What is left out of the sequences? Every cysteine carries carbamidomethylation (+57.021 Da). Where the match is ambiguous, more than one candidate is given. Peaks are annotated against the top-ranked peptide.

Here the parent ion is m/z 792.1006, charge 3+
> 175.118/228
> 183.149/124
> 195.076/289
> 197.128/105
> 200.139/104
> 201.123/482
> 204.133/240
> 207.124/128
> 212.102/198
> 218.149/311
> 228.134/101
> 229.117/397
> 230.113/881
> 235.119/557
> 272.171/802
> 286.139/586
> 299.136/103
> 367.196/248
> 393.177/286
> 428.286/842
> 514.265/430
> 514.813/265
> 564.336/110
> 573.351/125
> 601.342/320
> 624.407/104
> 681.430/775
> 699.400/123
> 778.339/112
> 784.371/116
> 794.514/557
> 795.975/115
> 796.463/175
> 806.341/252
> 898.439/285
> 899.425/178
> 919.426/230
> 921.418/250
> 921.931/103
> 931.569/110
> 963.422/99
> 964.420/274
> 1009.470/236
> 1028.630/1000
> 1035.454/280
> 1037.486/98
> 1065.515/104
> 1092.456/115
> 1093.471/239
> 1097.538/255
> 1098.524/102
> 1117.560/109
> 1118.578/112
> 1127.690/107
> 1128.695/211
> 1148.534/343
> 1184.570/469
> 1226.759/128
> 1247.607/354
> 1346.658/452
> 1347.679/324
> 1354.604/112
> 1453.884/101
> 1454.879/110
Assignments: y2 +AK 218.15, y4 +PI 428.29, y6 +PV 624.41, y7 +G 681.43, y8 +I 794.51, y9 +H 931.57, y10 +P 1028.63, y10++ 514.81, y11 +V 1127.69, y12 +V 1226.76, y14 +NI 1453.88, y15++ +H 795.98, b2 +TQ 230.11, b3 +Y 393.18, b8 1035.45, b9 +I 1148.53, b10 +V 1247.61, y2-H2O 200.14, y2-NH3 201.12, b2-H2O 212.10, internal-VP 197.13, internal-PH-CO 207.12, internal-NI 228.13, internal-EV 229.12, internal-PH 235.12, internal-PHIGPV 601.34, y14 isotope 1454.88
Ranked matches:
1. TQYYEVHNIVVPHIGPVPIAK [very strong]
PTMs: none | Elemental formula: C112H172N28O29 | Calculated mass: 2373.2845 Da | Precursor error: -1.9 ppm | Intensity explained: 52% | Bond coverage: 14 of 20 | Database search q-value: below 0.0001 | Protein: phosphoenolpyruvate carboxykinase (GTP) (MEDL_62370, A0A8S3UYT5) | Position in protein: 18-38

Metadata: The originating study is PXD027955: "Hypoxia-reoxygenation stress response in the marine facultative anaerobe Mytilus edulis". The sample is from Mytilus edulis. The sample: material: digestive gland mitochondria; extract: phosphoprotein enrichment; treatment: hypoxia-reoxygenation (10 min anoxia, 15 min reoxygenation). The sample was digested using trypsin. The mass spectrometer used for acquisition was Q Exactive.